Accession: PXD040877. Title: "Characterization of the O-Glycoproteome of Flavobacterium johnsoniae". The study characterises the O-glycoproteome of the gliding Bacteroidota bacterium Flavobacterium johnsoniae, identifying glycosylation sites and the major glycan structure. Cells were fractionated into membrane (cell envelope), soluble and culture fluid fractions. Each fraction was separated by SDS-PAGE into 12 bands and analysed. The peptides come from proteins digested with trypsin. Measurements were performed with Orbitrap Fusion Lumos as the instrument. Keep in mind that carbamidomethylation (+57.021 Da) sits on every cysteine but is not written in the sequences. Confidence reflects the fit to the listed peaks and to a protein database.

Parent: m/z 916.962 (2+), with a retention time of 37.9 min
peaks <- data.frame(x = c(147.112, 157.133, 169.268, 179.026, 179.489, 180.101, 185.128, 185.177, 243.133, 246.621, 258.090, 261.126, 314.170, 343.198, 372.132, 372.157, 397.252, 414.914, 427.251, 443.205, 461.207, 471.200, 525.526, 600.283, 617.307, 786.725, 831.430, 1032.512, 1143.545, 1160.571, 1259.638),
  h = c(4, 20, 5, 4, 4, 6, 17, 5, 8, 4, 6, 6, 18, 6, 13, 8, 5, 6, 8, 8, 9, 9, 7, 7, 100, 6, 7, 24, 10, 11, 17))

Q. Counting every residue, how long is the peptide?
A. 16 residues long.

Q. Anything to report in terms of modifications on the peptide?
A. Yes, the peptide bears oxidation on M5.

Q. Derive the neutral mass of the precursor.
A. 1831.909 Da, the result of (m/z minus 1.00728) times 2.

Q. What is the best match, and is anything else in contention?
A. ALELM(ox)VQSNTLPCNVK
Match probability: 99%

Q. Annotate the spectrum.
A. y1 147.112; y5 617.307; y7 831.430; y9 1032.512; y10 1160.571; y11 1259.638; b2 185.128; b3 314.170; b4 427.251; y3-NH3 343.198; y5-NH3 600.283; y10-NH3 1143.545; a2 157.133; LE internal 243.133; PC internal 258.090; LM(ox) internal 261.126; PCN internal 372.132; PCNV internal 471.200